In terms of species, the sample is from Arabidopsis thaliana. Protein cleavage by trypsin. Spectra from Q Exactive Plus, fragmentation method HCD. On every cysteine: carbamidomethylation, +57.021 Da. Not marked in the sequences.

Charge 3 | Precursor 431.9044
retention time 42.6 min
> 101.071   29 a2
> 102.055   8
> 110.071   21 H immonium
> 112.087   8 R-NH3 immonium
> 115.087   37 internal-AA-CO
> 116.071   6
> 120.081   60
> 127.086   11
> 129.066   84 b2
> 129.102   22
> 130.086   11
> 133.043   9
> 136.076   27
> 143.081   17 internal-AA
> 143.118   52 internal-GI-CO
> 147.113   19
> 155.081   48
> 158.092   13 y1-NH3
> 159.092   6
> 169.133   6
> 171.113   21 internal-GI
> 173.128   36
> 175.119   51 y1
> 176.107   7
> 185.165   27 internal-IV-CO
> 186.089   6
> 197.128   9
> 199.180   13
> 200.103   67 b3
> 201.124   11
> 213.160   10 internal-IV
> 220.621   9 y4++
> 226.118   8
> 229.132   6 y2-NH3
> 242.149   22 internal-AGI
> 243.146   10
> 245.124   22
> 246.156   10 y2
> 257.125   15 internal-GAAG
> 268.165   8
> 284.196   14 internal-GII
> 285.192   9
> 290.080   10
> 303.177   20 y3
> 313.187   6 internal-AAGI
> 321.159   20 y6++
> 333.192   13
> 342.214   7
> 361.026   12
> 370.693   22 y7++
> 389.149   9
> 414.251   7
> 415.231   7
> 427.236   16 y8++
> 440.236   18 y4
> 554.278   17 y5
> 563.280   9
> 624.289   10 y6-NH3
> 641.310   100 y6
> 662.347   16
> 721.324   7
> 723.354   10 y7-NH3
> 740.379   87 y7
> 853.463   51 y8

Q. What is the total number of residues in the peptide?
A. Length: 14 residues.

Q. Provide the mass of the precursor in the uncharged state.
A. The expression (m/z − 1.00728) × 3 evaluates to 1292.691 Da.

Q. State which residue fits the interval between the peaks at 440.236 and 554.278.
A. The residue matching the gap of 114.042 is asparagine (N), residue mass 114.043.

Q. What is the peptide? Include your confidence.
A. AGAAGIIVSNHGAR
Certainty: near certain, 99%
Could also be: none